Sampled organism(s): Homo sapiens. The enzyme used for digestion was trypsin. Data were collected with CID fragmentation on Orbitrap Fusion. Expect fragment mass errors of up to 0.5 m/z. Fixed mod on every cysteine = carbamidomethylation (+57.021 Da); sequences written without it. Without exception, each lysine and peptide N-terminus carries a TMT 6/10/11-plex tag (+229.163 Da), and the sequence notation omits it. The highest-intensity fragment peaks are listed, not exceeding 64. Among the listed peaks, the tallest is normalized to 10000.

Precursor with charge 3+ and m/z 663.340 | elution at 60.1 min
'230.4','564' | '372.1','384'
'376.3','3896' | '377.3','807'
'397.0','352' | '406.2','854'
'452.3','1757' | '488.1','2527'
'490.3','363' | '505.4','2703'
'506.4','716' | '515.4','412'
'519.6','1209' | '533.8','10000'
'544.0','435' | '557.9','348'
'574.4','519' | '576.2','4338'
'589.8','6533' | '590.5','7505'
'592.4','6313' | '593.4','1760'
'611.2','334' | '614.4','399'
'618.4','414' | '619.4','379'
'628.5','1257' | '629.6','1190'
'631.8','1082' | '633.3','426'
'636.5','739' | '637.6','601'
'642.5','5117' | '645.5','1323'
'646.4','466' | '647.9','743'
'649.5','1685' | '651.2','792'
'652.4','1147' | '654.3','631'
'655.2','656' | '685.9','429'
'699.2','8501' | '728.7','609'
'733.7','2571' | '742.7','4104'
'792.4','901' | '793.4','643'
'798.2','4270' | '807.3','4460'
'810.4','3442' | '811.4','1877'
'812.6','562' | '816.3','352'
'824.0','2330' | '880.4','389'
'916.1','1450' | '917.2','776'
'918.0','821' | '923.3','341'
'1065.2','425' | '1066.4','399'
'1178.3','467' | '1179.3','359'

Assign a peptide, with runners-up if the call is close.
{"HM(+15.99)EVCYIFASEK": "99%"}

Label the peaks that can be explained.
| m/z | ion |
|---|---|
| 376.3 | y1 |
| 377.3 | y1 13C |
| 505.4 | y2 |
| 506.4 | y2 13C |
| 544.0 | y7++ |
| 574.4 | y3-H2O |
| 589.8 | b7++ |
| 592.4 | y3 |
| 593.4 | y3 13C |
| 645.5 | y4-H2O |
| 699.2 | b9++ |
| 742.7 | b10++ |
| 798.2 | b11-H2O++ |
| 807.3 | b11++ |
| 810.4 | y5 |

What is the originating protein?
Gem-associated protein 4 (GEMIN4, P57678), residues 418 to 429.